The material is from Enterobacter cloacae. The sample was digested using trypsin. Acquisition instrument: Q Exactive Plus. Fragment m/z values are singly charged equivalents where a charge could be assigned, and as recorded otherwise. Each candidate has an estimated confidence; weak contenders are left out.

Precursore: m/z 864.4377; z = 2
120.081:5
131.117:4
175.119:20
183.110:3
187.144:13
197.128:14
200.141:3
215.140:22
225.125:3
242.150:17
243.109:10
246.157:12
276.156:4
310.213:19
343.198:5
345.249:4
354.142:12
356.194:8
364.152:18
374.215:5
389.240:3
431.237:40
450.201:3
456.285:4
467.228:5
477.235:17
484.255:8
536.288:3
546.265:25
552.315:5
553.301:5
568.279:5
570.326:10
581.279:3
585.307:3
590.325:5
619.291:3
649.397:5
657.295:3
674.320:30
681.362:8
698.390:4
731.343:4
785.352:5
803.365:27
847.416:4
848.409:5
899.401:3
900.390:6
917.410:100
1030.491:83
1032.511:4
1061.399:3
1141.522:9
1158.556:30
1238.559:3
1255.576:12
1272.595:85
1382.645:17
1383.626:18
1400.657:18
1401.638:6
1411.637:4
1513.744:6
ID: LTLQNQLNEQDGQAR
Confidence in the match: 99%
Theoretical neutral mass: 1726.8598 Da
Measured neutral mass: 1726.861 Da
Residues the ladder does not order: L1-T2
Assigned peaks: 175.119: y1; 187.144: a2; 197.128: b2-H2O; 215.140: b2; 242.150: internal LQ; 243.109: internal QN; 246.157: y2; 310.213: b3-H2O; 343.198: internal TLQ; 356.194: internal LQN; 374.215: y3; 431.237: y4; 450.201: y8-H2O^2; 456.285: b4; 484.255: internal LQNQ; 546.265: y5; 552.315: b5-H2O; 553.301: b5-NH3; 570.326: b5; 657.295: y6-NH3; 674.320: y6; 681.362: b6-NH3; 698.390: b6; 785.352: y7-H2O; 803.365: y7; 899.401: y8-H2O; 900.390: y8-NH3; 917.410: y8; 1030.491: y9; 1141.522: y10-NH3; 1158.556: y10; 1255.576: y11-NH3; 1272.595: y11; 1382.645: y12-H2O; 1383.626: y12-NH3; 1400.657: y12; 1513.744: y13